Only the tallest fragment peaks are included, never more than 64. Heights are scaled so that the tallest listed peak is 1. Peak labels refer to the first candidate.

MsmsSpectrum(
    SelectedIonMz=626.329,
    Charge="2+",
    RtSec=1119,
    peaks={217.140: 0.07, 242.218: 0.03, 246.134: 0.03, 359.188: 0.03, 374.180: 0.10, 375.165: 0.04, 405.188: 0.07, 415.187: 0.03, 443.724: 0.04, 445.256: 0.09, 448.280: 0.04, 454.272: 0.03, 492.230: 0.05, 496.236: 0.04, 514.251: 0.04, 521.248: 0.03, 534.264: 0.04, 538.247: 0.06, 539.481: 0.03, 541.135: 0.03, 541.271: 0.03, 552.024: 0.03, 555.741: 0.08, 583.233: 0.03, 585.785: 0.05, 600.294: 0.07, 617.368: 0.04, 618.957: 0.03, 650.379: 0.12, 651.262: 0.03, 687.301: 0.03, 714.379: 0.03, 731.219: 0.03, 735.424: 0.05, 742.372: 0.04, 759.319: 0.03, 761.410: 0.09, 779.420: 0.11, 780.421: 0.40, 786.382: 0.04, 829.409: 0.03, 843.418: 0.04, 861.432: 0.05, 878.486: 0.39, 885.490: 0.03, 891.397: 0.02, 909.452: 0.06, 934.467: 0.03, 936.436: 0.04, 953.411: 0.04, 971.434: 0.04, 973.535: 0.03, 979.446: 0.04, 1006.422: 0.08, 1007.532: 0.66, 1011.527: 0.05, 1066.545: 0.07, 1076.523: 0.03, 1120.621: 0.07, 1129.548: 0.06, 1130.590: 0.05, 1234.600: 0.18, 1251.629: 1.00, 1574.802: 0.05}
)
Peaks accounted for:
- y4, 448.280
- y6, 650.379
- y7, 779.420
- y8, 878.486
- y9, 1007.532
- y10, 1120.621
- b3, 374.180
- y7-H2O, 761.410
- b7-H2O, 786.382
- a2, 217.140
Candidates, best first:
1. MIEVETTTVTK, probability 0.99
Elemental formula: C53H94N12O20S
Share of listed intensity explained: 32%
Bond coverage: 6 of 10
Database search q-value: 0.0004
Observed mass: 1250.643 Da

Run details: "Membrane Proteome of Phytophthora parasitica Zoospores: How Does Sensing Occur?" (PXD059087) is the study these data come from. Origin (species): Phytophthora nicotianae. Recorded for this sample: material: zoospore flagella membrane fraction; time: zoospore stage; medium: V8 liquid medium, then 2% water agar for 7 days, zoospores released in water; extract: membrane-enriched (Mem-PER), SDS-PAGE gel band in-gel tryptic digest. The proteins were cleaved with trypsin. Tandem mass spectra were obtained on timsTOF Pro.